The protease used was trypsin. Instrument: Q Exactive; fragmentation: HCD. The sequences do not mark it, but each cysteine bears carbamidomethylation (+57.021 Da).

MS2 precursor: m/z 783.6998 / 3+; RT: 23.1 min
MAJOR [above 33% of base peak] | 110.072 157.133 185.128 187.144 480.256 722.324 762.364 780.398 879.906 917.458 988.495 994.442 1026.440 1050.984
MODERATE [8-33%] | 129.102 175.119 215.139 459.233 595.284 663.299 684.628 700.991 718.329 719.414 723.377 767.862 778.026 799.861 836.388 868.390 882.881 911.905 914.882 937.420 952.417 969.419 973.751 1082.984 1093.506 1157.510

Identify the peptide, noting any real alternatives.
ALLNN[Deamidated]SHYYHM[Oxidation]AHGKDFASR
Probability: 90%
Lower-ranked matches: ALLN[Deamidated]NSHYYHM[Oxidation]AHGKDFASR (5%)
The peaks do not settle the modification site.

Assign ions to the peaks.
175.119 is y1; 480.256 is y4; 595.284 is y5; 723.377 is y6; 780.398 is y7; 917.458 is y8; 459.233 is y8 2+; 988.495 is y9; 718.329 is y12 2+; 799.861 is y13 2+; 868.390 is y14 2+; 911.905 is y15 2+; 969.419 is y16 2+; 1026.440 is y17 2+; 684.628 is y17 3+; 1082.984 is y18 2+; 722.324 is y18 3+; 185.128 is b2; 767.862 is y13-CH4SO 2+; 836.388 is y14-CH4SO 2+; 879.906 is y15-CH4SO 2+; 937.420 is y16-CH4SO 2+; 994.442 is y17-CH4SO 2+; 1050.984 is y18-CH4SO 2+; 157.133 is a2; 762.364 is p-CH4SO 3+; 778.026 is p-NH3 3+; 110.072 is imm(H)